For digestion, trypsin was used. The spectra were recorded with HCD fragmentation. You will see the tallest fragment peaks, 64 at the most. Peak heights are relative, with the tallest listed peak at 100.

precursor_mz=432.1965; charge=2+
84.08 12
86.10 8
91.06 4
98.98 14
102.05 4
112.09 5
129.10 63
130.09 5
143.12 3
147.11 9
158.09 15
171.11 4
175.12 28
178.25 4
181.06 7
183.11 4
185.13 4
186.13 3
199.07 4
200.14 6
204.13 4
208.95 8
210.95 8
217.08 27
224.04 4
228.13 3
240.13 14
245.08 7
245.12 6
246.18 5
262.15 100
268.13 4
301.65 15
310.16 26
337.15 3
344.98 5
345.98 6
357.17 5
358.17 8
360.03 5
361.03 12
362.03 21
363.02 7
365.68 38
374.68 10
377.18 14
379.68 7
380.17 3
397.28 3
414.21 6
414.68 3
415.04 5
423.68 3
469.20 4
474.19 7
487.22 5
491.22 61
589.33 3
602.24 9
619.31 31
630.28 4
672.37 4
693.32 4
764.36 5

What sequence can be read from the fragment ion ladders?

For precursor m/z 432.1965 and charge 2+: neutral mass 862.378 Da.

For the y series, read from the C-terminus and start from water plus a proton (19.018):
y1 175.12: +156.10 = R
y2 262.15: +87.03 = S
y3 377.18: +115.03 = D
y4 491.22: +114.04 = N
y5 619.31: +128.09 = K
Step from the last y ion to MH+: 244.08 = a gap consistent with D + E, or M(+15.99) + P

b series from the N-terminal end, starting value H+ (1.007):
b2 245.08: +244.07 = a gap consistent with D + E, or M(+15.99) + P
b4 487.22: +242.14 = a gap consistent with E + L/I, or K + N
b5 602.24: +115.02 = D
Difference between MH+ less water and the last b ion: 243.14 = a gap consistent with D + K, or R + S

These steps get as far as (244.07 Da)KNDSR, leaving the gaps open.

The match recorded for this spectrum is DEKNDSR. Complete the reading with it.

DE weighs 244.070, for the gap of 244.07.
Calculated mass 862.378 Da; observed 862.378 Da.

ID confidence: near certain, 99%
Peak identities: 84.08 -> K-NH3 immonium | 102.05 -> E immonium | 112.09 -> R-NH3 immonium | 158.09 -> y1-NH3 | 175.12 -> y1 | 217.08 -> a2 | 245.08 -> b2 | 245.12 -> y2-NH3 | 262.15 -> y2 | 301.65 -> y5-NH3++ | 310.16 -> y5++ | 358.17 -> int(KND) | 365.68 -> y6-H2O++ | 374.68 -> y6++ | 377.18 -> y3 | 423.68 -> precursor-NH3++ | 469.20 -> b4-H2O | 474.19 -> y4-NH3 | 487.22 -> b4 | 491.22 -> y4 | 602.24 -> b5 | 619.31 -> y5